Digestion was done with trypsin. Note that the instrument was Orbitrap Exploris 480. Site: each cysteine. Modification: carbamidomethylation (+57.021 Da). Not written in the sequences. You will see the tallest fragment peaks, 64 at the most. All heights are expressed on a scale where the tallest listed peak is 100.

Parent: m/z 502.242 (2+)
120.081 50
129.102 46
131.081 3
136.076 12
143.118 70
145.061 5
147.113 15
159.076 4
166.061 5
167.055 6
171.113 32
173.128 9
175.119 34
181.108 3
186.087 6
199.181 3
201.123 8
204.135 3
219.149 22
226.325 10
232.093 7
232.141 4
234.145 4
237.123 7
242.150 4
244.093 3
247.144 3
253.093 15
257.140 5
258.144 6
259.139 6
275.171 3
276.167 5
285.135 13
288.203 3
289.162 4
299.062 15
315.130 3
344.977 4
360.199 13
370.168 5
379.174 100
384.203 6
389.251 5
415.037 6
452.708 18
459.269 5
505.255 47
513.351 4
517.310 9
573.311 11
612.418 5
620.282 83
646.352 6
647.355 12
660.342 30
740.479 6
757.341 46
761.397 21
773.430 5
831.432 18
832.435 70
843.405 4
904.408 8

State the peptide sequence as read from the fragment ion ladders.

Precursor m/z 502.242 at 2+ works out to 1002.469 Da neutral mass.

y series, reading in from the C-terminus, initial value water plus a proton (19.018):
y1 175.119: +156.101 = R
y2 288.203: +113.084 = L/I
y4 505.255: +217.052 = possibly C(+57.02) + G (order not shown)
y5 620.282: +115.027 = D
y6 757.341: +137.059 = H
y7 904.408: +147.067 = F
Difference between MH+ and the last y ion: 99.07 = V

The b ladder begins at 1.007 (a proton) and is read from the N-terminus:
b2 247.144: +246.137 = possibly F + V (order not shown)
b3 384.203: +137.059 = H

That gives VFHD[217.052]LR; these steps do not settle the rest. Each L may be isoleucine.

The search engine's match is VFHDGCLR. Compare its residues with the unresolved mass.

GC(+57.02) accounts for the 217.052 gap (calc. 217.052).
The peptide's calculated mass is 1002.471 Da.

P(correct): 0.99
Peak labels:
* 120.08 = immonium F
* 175.12 = y1
* 219.15 = a2
* 247.14 = b2
* 253.09 = int. HD
* 257.14 = int. FH-28
* 285.14 = int. FH
* 288.20 = y2
* 370.17 = y6-18^2+
* 379.17 = y6^2+
* 384.20 = b3
* 452.71 = y7^2+
* 505.26 = y4
* 620.28 = y5
* 757.34 = y6
* 904.41 = y7
Apparently also in the isolation window: SGSLSNVAGGR, charge 2, m/z 502.76; its peaks: b2 145.06, b3 232.09, y2 232.14, y3 289.16, y4 360.20, y5 459.27, y6 573.31, y7 660.34, y8 773.43